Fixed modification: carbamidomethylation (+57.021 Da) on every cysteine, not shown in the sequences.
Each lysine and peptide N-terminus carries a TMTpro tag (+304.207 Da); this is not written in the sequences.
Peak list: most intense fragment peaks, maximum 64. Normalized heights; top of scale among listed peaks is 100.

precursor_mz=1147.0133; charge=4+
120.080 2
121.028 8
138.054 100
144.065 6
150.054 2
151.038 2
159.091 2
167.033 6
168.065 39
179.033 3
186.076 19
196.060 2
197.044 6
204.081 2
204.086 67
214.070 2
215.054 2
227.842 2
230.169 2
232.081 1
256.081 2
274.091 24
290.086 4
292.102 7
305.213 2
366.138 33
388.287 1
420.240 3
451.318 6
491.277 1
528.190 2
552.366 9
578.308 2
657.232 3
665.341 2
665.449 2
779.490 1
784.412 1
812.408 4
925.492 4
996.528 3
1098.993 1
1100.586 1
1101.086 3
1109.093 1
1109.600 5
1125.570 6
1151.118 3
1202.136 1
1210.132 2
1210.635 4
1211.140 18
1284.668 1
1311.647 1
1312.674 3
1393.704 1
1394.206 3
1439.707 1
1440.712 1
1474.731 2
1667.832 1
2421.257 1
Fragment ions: 451.318 -> y1 +K | 552.366 -> y2 +T | 665.449 -> y3 +I | 779.490 -> y4 +N | 420.240 -> b1 +D | 491.277 -> b2 +A | 578.308 -> b3 +S | 665.341 -> b4 +S | 812.408 -> b5 +F | 925.492 -> b6 +L | 996.528 -> b7 +A | 1125.570 -> b8 +E | 1311.647 -> b9 +W | 1439.707 -> b10 +Q | 784.412 -> a5 | 138.054 -> ox HexNAc fragment | 144.065 -> ox HexNAc fragment | 168.065 -> ox HexNAc-2H2O | 186.076 -> ox HexNAc-H2O | 204.086 -> ox HexNAc | 274.091 -> ox NeuAc-H2O | 292.102 -> ox NeuAc | 366.138 -> ox HexHexNAc | 528.190 -> ox Hex2HexNAc | 657.232 -> ox HexHexNAcNeuAc | 1109.600 -> Y0++ | 1211.140 -> Y1++ | 1312.674 -> Y2++ | 1393.704 -> Y3++ | 1474.731 -> Y4++ | 2421.257 -> Y1 | 120.080 -> immonium F | 159.091 -> immonium W | 305.213 -> tag ion | 1394.206 -> Y3++ isotope | 1440.712 -> b10 isotope
Candidate sequences:
- DASSFLAEWQN(+2366.83)ITK: 0.90
Mods: an N-glycan of composition HexNAc4Hex6NeuAc2 on N11
Precursor mass error: +1.3 ppm
Share of listed intensity explained: 86%
Cleavages seen: 13 of 13
Protein match: Amino acid transporter heavy chain SLC3A2 (SLC3A2, P08195)
Order taken from the database: none

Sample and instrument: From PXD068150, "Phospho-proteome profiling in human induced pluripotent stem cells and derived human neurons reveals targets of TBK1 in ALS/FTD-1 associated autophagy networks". Sample from Homo sapiens. Sample details: method: TMTpro 18-plex, Orbitrap HCD MS2. Proteolysis: trypsin. Method used for fragmentation: HCD.